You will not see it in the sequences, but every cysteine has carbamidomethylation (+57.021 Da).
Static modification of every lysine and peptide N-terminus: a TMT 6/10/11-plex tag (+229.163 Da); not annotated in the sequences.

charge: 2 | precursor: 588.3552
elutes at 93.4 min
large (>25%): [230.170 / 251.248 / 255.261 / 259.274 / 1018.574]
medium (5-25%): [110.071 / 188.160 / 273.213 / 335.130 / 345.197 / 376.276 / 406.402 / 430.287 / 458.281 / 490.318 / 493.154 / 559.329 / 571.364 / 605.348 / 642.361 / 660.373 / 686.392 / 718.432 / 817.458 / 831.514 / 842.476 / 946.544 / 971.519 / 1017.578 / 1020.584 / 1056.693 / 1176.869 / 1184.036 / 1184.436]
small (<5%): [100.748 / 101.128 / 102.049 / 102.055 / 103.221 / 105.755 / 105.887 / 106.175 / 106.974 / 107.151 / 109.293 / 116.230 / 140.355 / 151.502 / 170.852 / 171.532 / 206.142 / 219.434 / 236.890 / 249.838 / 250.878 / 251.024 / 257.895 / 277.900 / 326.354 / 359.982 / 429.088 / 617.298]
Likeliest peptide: DIIDGGK (prob. 0.95)
Formula: C46[13C]8H92N10[15N]2O16
Mass error: -0.4 ppm
Protein's organism: Mytilus galloprovincialis
Residues whose order the peaks leave open: none
Fragment assignments: 376.28 -> y1, 490.32 -> y3, 605.35 -> y4, 718.43 -> y5, 831.51 -> y6, 345.20 -> b1, 458.28 -> b2, 571.36 -> b3, 686.39 -> b4, 430.29 -> a2, 230.17 -> tag ion

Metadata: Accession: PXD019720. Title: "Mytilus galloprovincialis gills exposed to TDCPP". The origin of the sample is Mytilus galloprovincialis. Recorded for this sample: run type: fraction series; material: gills; mixed conditions: control, solvent control (acetone) and TDCPP 10 µg/L at 7 and 28 days; extract: high pH reversed-phase peptide fraction; fraction: fraction 3. Protein cleavage by trypsin. Acquisition instrument: LTQ Orbitrap Elite.